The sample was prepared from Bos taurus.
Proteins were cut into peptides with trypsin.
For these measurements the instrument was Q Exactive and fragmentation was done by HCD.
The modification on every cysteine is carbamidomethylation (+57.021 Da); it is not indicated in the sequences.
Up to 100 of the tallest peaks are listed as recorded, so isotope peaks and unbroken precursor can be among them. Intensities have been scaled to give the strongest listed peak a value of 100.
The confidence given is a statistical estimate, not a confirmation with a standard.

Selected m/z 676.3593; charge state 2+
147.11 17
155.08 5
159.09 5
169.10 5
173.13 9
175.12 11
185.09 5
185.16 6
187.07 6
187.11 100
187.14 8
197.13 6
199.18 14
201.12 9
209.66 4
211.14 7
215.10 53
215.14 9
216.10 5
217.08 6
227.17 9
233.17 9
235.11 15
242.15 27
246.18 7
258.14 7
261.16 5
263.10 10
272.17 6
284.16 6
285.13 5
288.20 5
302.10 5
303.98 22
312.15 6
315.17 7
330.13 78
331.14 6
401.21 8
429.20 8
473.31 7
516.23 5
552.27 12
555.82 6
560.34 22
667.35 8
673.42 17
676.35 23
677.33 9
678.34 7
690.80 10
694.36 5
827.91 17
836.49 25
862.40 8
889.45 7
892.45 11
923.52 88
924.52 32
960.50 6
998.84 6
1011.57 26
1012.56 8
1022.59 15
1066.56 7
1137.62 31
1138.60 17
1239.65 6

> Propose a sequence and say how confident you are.
1. DVDVSYLSNLVK, confident, 99%

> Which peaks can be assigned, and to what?
147.11 y1, 173.13 int LS-CO, 187.11 a2, 201.12 int LS, 215.10 b2, 216.10 b2+i, 246.18 y2, 315.17 int LSN, 330.13 b3, 331.14 b3+i, 401.21 a4, 429.20 b4, 473.31 y4, 516.23 b5, 560.34 y5, 667.35 prec-H2O(2+), 673.42 y6, 836.49 y7, 923.52 y8, 924.52 y8+i, 1022.59 y9, 1137.62 y10

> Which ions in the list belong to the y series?
y1, y2, y4, y5, y6, y7, y8, y9 and y10.

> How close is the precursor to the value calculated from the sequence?
Since the calculated m/z is 676.3588, the error works out to +0.7 ppm.

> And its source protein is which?
p125 (XPC, E1BDJ1), residues 241 to 252.